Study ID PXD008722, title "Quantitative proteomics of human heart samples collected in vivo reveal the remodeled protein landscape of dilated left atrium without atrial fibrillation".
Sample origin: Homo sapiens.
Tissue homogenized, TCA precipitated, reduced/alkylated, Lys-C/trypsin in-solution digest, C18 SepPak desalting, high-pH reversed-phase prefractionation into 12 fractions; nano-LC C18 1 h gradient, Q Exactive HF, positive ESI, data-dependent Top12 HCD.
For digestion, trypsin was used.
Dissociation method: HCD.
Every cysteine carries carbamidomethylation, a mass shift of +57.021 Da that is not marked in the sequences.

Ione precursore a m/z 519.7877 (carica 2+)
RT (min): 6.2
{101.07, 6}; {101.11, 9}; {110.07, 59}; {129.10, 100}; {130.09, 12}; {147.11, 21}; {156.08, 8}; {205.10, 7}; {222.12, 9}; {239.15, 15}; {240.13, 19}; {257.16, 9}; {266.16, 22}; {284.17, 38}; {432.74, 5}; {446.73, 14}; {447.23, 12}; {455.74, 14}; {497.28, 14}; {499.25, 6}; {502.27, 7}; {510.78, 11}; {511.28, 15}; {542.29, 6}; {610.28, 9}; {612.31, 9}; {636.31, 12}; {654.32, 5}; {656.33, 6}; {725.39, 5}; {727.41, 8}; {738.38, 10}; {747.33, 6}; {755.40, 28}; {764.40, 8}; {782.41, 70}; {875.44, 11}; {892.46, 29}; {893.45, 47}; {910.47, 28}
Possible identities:
  KQGLDNVHK: 99%
Modifications: none | Elemental formula: C44H75N15O14 | Monoisotopic mass: 1037.5618 Da | Matched intensity: 90% | Bond coverage: 8 of 8 | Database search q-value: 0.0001 | Protein match: Kinesin light chain 1 (KLC1, Q07866) | Position in protein: 495-503 | Taxon: Homo sapiens | Residues whose order the peaks leave open: none
Assigned peaks: y1 at 147.11, y2 at 284.17, y4 at 497.28, y5 at 612.31, y6 at 725.39, y7 at 782.41, y8 at 910.47, y8^2 at 455.74, b2 at 257.16, b5 at 542.29, b6 at 656.33, b7 at 755.40, b8 at 892.46, b8^2 at 446.73, y1-18 at 129.10, y1-17 at 130.09, y2-18 at 266.16, y7-18 at 764.40, y8-17 at 893.45, y8-17^2 at 447.23, b2-18 at 239.15, b2-17 at 240.13, b7-17 at 738.38, b8-17 at 875.44, a1 at 101.11, a7 at 727.41, p-18^2 at 510.78, p-17^2 at 511.28, imm(Q) at 101.07, imm(H) at 110.07